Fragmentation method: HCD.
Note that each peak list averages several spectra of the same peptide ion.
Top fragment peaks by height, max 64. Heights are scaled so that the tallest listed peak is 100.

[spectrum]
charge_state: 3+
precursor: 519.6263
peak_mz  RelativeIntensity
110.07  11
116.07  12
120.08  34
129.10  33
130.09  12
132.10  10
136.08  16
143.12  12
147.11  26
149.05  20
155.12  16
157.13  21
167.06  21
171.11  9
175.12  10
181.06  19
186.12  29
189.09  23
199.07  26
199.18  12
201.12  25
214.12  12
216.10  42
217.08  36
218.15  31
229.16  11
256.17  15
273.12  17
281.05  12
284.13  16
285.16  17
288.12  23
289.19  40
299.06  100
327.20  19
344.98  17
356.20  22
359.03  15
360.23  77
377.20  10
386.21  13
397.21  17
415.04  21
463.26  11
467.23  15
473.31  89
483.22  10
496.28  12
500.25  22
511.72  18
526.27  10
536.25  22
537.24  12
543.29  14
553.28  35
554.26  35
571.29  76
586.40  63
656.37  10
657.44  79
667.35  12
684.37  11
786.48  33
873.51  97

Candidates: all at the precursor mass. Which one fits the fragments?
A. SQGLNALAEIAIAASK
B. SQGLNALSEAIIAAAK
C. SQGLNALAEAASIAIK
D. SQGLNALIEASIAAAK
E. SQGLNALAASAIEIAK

B fits best.

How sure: 99%
Fragment assignments:
  129.10 y1-H2O
  130.09 y1-NH3
  143.12 int GL-CO
  147.11 y1
  171.11 int GL
  189.09 int SE-CO
  199.07 b2-NH3
  201.12 y2-NH3
  214.12 int AAA
  216.10 b2
  217.08 int SE
  218.15 y2
  256.17 int IAA
  273.12 b3
  285.16 int GLN
  288.12 int SEA
  289.19 y3
  327.20 int IAAA
  356.20 int GLNA
  360.23 y4
  386.21 b4
  473.31 y5
  483.22 b5-NH3
  500.25 b5
  543.29 a6
  553.28 b6-H2O
  554.26 b6-NH3
  571.29 b6
  586.40 y6
  656.37 a7
  657.44 y7
  667.35 b7-NH3
  684.37 b7
  786.48 y8
  873.51 y9